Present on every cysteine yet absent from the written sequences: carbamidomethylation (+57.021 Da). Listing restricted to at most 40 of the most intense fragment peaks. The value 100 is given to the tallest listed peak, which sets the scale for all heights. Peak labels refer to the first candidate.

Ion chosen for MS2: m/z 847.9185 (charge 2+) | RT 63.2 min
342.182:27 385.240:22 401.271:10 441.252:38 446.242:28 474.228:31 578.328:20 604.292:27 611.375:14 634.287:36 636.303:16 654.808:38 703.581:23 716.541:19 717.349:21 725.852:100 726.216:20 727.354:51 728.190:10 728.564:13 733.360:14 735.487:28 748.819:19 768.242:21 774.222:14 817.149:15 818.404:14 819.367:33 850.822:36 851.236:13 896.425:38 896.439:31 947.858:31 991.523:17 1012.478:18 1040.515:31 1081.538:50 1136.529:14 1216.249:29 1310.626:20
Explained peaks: b(3) at 342.182; internal-PVNY at 474.228; y(5) at 634.287; y(12)-NH3++ at 717.349; y(12)++ at 725.852; y(6) at 733.360; y(7) at 896.425
Leading candidate: LMPFPVNYVGECIR, probability 85%; alternatively something else, probability 15%
Calculated monoisotopic mass: 1693.8320 Da
Precursor error: -5.6 ppm
Cleavages seen: 5 of 13
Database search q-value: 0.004
Residues the ladder does not order: L1-M2, F4-N7, G10-R14

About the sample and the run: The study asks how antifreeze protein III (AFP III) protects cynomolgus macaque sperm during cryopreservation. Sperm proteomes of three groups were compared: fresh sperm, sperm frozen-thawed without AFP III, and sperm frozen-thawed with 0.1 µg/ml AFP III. Conditions of this sample: organism: Macaca fascicularis; material: sperm. Enzymatic digestion was performed using trypsin. The instrument in this experiment was timsTOF Pro.